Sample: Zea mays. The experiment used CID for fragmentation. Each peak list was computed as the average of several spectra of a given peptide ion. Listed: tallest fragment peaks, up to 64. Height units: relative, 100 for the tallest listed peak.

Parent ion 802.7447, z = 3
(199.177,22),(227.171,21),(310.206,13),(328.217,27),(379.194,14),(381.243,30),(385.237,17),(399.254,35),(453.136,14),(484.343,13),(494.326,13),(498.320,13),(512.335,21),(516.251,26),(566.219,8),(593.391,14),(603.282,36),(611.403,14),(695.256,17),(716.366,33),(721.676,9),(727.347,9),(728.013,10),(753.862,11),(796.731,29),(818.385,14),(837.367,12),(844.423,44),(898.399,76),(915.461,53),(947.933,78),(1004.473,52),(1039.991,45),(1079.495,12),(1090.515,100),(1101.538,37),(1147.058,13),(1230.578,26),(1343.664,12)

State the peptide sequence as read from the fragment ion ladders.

The precursor m/z of 802.7447 at charge 3+ translates to a neutral mass of 2405.212 Da.

Reading the y ions from the C-terminus, with water plus a proton (19.018) as the start:
y ion 379.194: +360.176 = unidentified residues
y ion 516.251: +137.057 = H
y ion 603.282: +87.031 = S
y ion 716.366: +113.084 = L/I
y ion 844.423: +128.057 = Q
y ion 915.461: +71.038 = A
y ion 1101.538: +186.077 = W
y ion 1230.578: +129.040 = E
y ion 1343.664: +113.086 = L/I
Difference between MH+ and the last y ion: 1062.56 = unidentified residues

Series: b; read from: N-terminus; start: a proton (1.007):
b2 227.171: +226.164 = possibly L/I + L/I
b3 328.217: +101.046 = T
b4 399.254: +71.037 = A
b5 512.335: +113.081 = L/I
b6 611.403: +99.068 = V

Across the two ladders, b 611.403 to the complement of y 1343.664: 452.16 = unidentified residues

These singly charged ions give only part of the sequence: <226.164>TALV<452.16>LEWAQLSH<360.176>. Mass does not tell L from I, so L stands for either.

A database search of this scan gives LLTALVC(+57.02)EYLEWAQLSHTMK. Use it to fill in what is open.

226.164 Da is LL, whose residues add up to 226.168.
452.16 Da is C(+57.02)EY, whose residues add up to 452.137.
360.176 Da is TMK, whose residues add up to 360.183.
The peptide's calculated mass is 2405.212 Da.

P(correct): 0.99
Matched peaks:
* 1090.515 = y18++
* 947.933 = y15++
* 898.399 = y14++
* 915.461 = y8
* 1004.473 = y16++
* 1039.991 = y17++
* 844.423 = y7
* 1101.538 = y9
* 603.282 = y5
* 399.254 = b4
* 716.366 = y6
* 381.243 = b4-H2O
* 796.731 = precursor-H2O+++
* 328.217 = b3
* 1230.578 = y10
* 516.251 = y4
* 199.177 = a2
* 512.335 = b5
* 227.171 = b2
* 385.237 = internal TALV
* 818.385 = y13++
* 453.136 = internal C(+57.02)EY
* 379.194 = y3
* 611.403 = b6
* 593.391 = b6-H2O
* 1147.058 = y19++
* 310.206 = b3-H2O
* 484.343 = a5
* 494.326 = b5-H2O
* 1343.664 = y11
* 753.862 = y12++
* 727.347 = y18+++
* 566.219 = internal C(+57.02)EYL